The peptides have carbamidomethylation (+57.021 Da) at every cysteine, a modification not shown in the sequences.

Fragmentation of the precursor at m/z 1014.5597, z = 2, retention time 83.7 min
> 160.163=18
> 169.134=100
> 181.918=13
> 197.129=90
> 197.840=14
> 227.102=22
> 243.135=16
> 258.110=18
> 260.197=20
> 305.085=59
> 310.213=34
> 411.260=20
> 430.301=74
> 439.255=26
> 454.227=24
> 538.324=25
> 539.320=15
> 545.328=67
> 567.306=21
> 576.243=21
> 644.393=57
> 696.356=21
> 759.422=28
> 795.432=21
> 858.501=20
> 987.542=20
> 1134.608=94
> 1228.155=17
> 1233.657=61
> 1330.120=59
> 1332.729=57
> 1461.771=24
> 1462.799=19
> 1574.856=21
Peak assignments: 260.20 -> y2, 430.30 -> y4, 545.33 -> y5, 644.39 -> y6, 759.42 -> y7, 858.50 -> y8, 987.54 -> y9, 1134.61 -> y10, 1233.66 -> y11, 1332.73 -> y12, 1461.77 -> y13, 1574.86 -> y14, 258.11 -> b3, 454.23 -> b5, 567.31 -> b6, 696.36 -> b7, 795.43 -> b8, 539.32 -> a6, 169.13 -> internal PV-CO, 197.13 -> internal PV, 227.10 -> internal EP, 243.14 -> internal LE, 310.21 -> internal PVL, 439.26 -> internal EPVL, 538.32 -> internal PVLEV
Proposed peptides:
- AGEPVLEVVFEVDVN[Deamidated]GILK - 99%
Modifications: deamidation on N15
Calculated mass: 2027.0827 Da
Error: +10.9 ppm
Bond coverage: 13 of 18
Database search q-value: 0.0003
Species: Sordaria macrospora
Neutral mass: 2027.105 Da
Order not fixed by the main ion series: A1-E3, P4-V5, G16-I17, L18-K19

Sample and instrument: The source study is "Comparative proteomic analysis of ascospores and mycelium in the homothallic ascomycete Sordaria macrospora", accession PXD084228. Taxon: Sordaria macrospora. The peptides result from digestion with trypsin. Instrument = Q Exactive HF; fragmentation = HCD.